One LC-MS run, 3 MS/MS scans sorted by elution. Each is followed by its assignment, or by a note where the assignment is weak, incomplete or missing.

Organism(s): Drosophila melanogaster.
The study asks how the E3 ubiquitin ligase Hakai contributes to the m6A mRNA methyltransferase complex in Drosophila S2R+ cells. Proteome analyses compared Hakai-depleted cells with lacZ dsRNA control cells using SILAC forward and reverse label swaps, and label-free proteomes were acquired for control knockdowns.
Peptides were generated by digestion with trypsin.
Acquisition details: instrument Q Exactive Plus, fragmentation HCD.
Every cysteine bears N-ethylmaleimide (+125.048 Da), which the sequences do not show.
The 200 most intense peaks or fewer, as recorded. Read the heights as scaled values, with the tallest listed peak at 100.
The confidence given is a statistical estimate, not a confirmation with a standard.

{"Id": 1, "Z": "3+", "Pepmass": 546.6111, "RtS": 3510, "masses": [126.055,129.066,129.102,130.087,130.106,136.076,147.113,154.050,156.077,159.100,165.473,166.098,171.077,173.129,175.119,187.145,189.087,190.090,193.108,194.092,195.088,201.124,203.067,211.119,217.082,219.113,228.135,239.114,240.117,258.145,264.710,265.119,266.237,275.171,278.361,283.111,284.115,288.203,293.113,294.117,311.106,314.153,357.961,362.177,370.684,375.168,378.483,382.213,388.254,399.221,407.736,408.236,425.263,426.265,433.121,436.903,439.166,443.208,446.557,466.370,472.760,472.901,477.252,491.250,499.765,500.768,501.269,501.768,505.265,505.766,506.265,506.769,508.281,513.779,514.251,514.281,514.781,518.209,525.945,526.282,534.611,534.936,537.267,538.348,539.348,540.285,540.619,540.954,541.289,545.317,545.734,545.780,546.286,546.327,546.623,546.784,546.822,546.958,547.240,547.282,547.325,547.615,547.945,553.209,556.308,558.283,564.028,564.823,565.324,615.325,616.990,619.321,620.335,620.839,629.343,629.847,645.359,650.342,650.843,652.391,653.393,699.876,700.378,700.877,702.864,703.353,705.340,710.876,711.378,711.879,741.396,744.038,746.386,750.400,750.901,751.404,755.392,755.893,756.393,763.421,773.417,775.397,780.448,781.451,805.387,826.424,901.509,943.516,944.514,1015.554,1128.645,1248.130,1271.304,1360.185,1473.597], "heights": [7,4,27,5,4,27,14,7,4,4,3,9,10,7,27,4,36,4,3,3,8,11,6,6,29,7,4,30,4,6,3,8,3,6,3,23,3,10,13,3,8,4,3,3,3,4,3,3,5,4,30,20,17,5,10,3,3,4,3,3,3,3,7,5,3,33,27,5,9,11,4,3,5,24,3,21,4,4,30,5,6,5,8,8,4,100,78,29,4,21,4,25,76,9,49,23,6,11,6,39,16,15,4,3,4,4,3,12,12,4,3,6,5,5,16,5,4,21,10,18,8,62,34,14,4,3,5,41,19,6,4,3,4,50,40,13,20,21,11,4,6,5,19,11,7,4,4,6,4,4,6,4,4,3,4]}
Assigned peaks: [(147.113, "y1 +K"), (275.171, "y2 +Q"), (388.254, "y3 +I"), (645.359, "y5 +QE"), (773.417, "y6 +Q"), (901.509, "y7 +K"), (1015.554, "y8 +N"), (508.281, "y8²⁺"), (1128.645, "y9 +I"), (564.823, "y9²⁺"), (629.343, "y10²⁺ +E"), (710.876, "y11²⁺ +Y"), (775.397, "y12²⁺ +E"), (217.082, "b2 +SE"), (129.102, "y1-H2O"), (130.087, "y1-NH3"), (258.145, "y2-NH3"), (499.765, "y8-NH3²⁺"), (556.308, "y9-NH3²⁺"), (620.335, "y10-H2O²⁺"), (189.087, "a2"), (136.076, "imm(Y)"), (130.106, "y1-H2O+i"), (190.090, "a2+i"), (565.324, "y9²⁺+i"), (620.839, "y10-H2O²⁺+i"), (629.847, "y10²⁺+i"), (711.378, "y11²⁺+i"), (711.879, "y11²⁺+2i")]
Candidate: SEYEINKQQEIQK as its M+1 isotope (99%)

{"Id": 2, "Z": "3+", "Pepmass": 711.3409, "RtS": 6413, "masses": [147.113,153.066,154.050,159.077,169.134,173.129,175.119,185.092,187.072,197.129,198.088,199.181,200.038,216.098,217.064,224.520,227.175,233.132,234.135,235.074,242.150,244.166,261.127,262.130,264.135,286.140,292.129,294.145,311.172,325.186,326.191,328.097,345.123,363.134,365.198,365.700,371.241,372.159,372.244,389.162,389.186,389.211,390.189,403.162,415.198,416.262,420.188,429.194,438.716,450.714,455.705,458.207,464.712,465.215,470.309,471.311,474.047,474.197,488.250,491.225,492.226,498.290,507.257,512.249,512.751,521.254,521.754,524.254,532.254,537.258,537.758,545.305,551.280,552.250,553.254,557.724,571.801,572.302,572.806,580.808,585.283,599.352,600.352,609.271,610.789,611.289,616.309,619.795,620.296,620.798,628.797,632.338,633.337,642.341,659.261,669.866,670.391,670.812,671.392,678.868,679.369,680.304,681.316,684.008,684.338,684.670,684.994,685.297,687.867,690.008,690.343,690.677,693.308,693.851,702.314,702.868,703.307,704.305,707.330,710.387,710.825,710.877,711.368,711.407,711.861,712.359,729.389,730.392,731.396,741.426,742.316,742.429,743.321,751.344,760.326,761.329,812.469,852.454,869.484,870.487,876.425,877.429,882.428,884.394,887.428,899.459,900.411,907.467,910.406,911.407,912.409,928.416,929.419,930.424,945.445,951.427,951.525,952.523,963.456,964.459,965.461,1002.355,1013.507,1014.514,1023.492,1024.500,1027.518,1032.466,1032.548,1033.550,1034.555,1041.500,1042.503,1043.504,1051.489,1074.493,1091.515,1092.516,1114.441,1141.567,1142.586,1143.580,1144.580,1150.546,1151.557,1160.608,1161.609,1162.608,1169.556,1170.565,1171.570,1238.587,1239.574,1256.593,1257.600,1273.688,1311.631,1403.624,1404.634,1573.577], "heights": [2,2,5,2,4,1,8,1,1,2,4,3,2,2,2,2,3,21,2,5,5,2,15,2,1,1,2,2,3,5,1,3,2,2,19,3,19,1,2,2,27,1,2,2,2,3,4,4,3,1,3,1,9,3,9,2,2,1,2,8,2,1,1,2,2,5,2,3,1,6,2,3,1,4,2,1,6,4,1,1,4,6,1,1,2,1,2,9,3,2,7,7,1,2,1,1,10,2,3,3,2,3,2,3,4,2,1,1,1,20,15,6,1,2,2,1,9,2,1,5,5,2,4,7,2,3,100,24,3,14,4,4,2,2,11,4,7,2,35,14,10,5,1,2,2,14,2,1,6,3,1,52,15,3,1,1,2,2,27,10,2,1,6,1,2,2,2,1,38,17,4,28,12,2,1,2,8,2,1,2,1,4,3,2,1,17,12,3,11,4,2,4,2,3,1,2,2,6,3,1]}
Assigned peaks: [(175.119, "y1 +R"), (416.262, "y3 +QI"), (545.305, "y4 +E"), (632.338, "y5 +S"), (729.389, "y6 +P"), (365.198, "y6²⁺"), (876.425, "y7 +M(+15.99)"), (438.716, "y7²⁺"), (963.456, "y8 +S"), (1091.515, "y9 +Q"), (491.225, "b3 +(+42.01)-EYR"), (703.307, "b5 +PD"), (760.326, "b6 +G"), (429.194, "b7²⁺ +P"), (928.416, "b8 +A"), (464.712, "b8²⁺"), (1041.500, "b9 +L"), (521.254, "b9²⁺"), (1169.556, "b10 +Q"), (585.283, "b10²⁺"), (1256.593, "b11 +S"), (628.797, "b11²⁺"), (1403.624, "b12 +M(+15.99)"), (702.314, "b12²⁺"), (899.459, "y8-CH4SO"), (945.445, "y8-H2O"), (1027.518, "y9-CH4SO"), (1074.493, "y9-NH3"), (537.258, "y9-H2O²⁺"), (474.197, "b3-NH3"), (685.297, "b5-H2O"), (742.316, "b6-H2O"), (420.188, "b7-H2O²⁺"), (910.406, "b8-H2O"), (455.705, "b8-H2O²⁺"), (1023.492, "b9-H2O"), (512.249, "b9-H2O²⁺"), (1238.587, "b11-H2O"), (1239.574, "b11-NH3"), (619.795, "b11-H2O²⁺"), (693.308, "b12-H2O²⁺"), (1013.507, "a9"), (1141.567, "a10"), (690.008, "precursor-CH4SO³⁺"), (185.092, "internal PS"), (198.088, "internal QS-H2O"), (216.098, "internal QS"), (217.064, "internal SM(+15.99)-H2O"), (235.074, "internal SM(+15.99)"), (242.150, "internal LQ"), (345.123, "internal QSM(+15.99)-H2O"), (363.134, "internal QSM(+15.99)"), (532.254, "internal YRPD"), (551.280, "internal PDGPAL"), (365.700, "y6²⁺+i"), (465.215, "b8²⁺+i"), (492.226, "b3+i"), (512.751, "b9-H2O²⁺+i"), (521.754, "b9²⁺+i"), (537.758, "y9-H2O²⁺+i"), (620.296, "b11-H2O²⁺+i"), (620.798, "b11-H2O²⁺+2i"), (633.337, "y5+i"), (690.343, "precursor-CH4SO³⁺+i"), (690.677, "precursor-CH4SO³⁺+2i"), (704.305, "b5+i"), (730.392, "y6+i"), (731.396, "y6+2i"), (743.321, "b6-H2O+i"), (761.329, "b6+i"), (877.429, "y7+i"), (911.407, "b8-H2O+i"), (912.409, "b8-H2O+2i"), (929.419, "b8+i"), (930.424, "b8+2i"), (964.459, "y8+i"), (965.461, "y8+2i"), (1014.514, "a9+i"), (1024.500, "b9-H2O+i"), (1042.503, "b9+i"), (1043.504, "b9+2i"), (1092.516, "y9+i"), (1170.565, "b10+i"), (1171.570, "b10+2i"), (1257.600, "b11+i"), (1404.634, "b12+i")]
Candidate: (+42.01)-EYRPDGPALQSM(+15.99)PSEQIR (50%)

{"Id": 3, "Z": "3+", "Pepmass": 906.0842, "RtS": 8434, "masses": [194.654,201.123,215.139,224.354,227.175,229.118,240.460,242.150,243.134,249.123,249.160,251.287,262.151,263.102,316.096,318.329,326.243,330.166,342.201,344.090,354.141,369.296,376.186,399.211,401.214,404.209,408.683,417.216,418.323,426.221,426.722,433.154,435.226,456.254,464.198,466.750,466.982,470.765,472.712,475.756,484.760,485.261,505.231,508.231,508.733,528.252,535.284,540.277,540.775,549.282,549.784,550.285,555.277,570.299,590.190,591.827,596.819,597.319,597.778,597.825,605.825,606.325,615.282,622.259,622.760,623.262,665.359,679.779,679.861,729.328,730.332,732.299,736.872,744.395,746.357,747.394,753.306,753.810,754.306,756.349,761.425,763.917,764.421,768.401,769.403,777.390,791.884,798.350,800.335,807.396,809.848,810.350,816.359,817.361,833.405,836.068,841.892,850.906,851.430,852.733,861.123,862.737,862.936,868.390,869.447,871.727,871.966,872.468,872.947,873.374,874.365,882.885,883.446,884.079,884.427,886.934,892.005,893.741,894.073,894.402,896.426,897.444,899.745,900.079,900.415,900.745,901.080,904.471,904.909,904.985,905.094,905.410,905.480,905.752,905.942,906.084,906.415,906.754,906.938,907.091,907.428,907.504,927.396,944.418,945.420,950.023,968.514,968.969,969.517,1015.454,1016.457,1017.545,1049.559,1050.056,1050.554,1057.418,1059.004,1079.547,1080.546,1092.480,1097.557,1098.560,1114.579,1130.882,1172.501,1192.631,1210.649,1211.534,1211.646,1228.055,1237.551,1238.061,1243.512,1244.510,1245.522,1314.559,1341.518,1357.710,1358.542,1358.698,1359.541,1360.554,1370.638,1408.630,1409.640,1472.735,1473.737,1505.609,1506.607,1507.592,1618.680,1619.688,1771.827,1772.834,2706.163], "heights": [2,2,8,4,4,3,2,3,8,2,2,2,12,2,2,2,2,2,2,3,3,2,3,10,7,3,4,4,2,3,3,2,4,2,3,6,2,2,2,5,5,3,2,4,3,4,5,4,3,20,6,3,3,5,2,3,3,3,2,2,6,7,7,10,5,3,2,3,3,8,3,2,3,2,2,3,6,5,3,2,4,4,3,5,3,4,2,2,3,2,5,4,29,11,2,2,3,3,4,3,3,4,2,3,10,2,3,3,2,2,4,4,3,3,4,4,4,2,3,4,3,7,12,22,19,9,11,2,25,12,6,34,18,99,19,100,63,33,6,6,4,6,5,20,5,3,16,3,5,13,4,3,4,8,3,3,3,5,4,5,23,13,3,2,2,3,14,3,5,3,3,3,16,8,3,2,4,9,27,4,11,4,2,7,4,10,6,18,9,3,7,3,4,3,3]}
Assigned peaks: [(262.151, "y2 +SR"), (399.211, "y3 +H"), (528.252, "y4 +E"), (615.282, "y5 +S"), (729.328, "y6 +N"), (816.359, "y7 +S"), (408.683, "y7²⁺"), (944.418, "y8 +Q"), (472.712, "y8²⁺"), (1015.454, "y9 +A"), (508.231, "y9²⁺"), (1243.512, "y10 +C"), (622.259, "y10²⁺"), (1358.542, "y11 +D"), (679.779, "y11²⁺"), (1505.609, "y12 +F"), (753.306, "y12²⁺"), (1618.680, "y13 +L"), (809.848, "y13²⁺"), (874.365, "y14²⁺ +E"), (862.737, "y22³⁺"), (243.134, "b2 +EL"), (456.254, "b4 +GR"), (570.299, "b5 +N"), (768.401, "b7 +PT"), (869.447, "b8 +T"), (435.226, "b8²⁺"), (968.514, "b9 +V"), (484.760, "b9²⁺"), (1097.557, "b10 +E"), (549.282, "b10²⁺"), (1210.649, "b11 +L"), (605.825, "b11²⁺"), (1357.710, "b12 +F"), (1472.735, "b13 +D"), (736.872, "b13²⁺"), (850.906, "b14²⁺ +C"), (1771.827, "b15 +A"), (798.350, "y7-H2O"), (927.396, "y8-NH3"), (464.198, "y8-NH3²⁺"), (1341.518, "y11-NH3"), (1228.055, "y21-H2O²⁺"), (376.186, "b7-NH3²⁺"), (851.430, "b8-H2O"), (426.221, "b8-H2O²⁺"), (475.756, "b9-H2O²⁺"), (1079.547, "b10-H2O"), (540.277, "b10-H2O²⁺"), (1192.631, "b11-H2O"), (596.819, "b11-H2O²⁺"), (841.892, "b14-H2O²⁺"), (215.139, "a2"), (899.745, "precursor-H2O³⁺"), (900.079, "precursor-NH3³⁺"), (905.752, "precursor³⁺"), (201.123, "internal TV"), (229.118, "internal VE"), (263.102, "internal FD"), (316.096, "internal DC-CO"), (330.166, "internal TVE"), (342.201, "internal VEL"), (344.090, "internal DC"), (354.141, "internal SEH"), (505.231, "internal ELFD"), (426.722, "b8-H2O²⁺+i"), (485.261, "b9²⁺+i"), (508.733, "y9²⁺+i"), (540.775, "b10-H2O²⁺+i"), (549.784, "b10²⁺+i"), (550.285, "b10²⁺+2i"), (597.319, "b11-H2O²⁺+i"), (597.825, "b11-H2O²⁺+2i"), (606.325, "b11²⁺+i"), (622.760, "y10²⁺+i"), (623.262, "y10²⁺+2i"), (730.332, "y6+i"), (753.810, "y12²⁺+i"), (754.306, "y12²⁺+2i"), (769.403, "b7+i"), (810.350, "y13²⁺+i"), (817.361, "y7+i"), (900.415, "precursor-NH3³⁺+i"), (900.745, "precursor-NH3³⁺+2i"), (901.080, "precursor-NH3³⁺+3i"), (906.084, "precursor³⁺+i"), (906.415, "precursor³⁺+2i"), (906.754, "precursor³⁺+3i"), (945.420, "y8+i"), (969.517, "b9+i"), (1016.457, "y9+i"), (1080.546, "b10-H2O+i"), (1098.560, "b10+i"), (1211.646, "b11+i"), (1244.510, "y10+i"), (1245.522, "y10+2i"), (1359.541, "y11+i"), (1360.554, "y11+2i"), (1473.737, "b13+i"), (1506.607, "y12+i"), (1619.688, "y13+i"), (1772.834, "b15+i")]
Candidate: ELGRNPTTVELFDCAQSNSEHSR as its M+1 isotope (99%)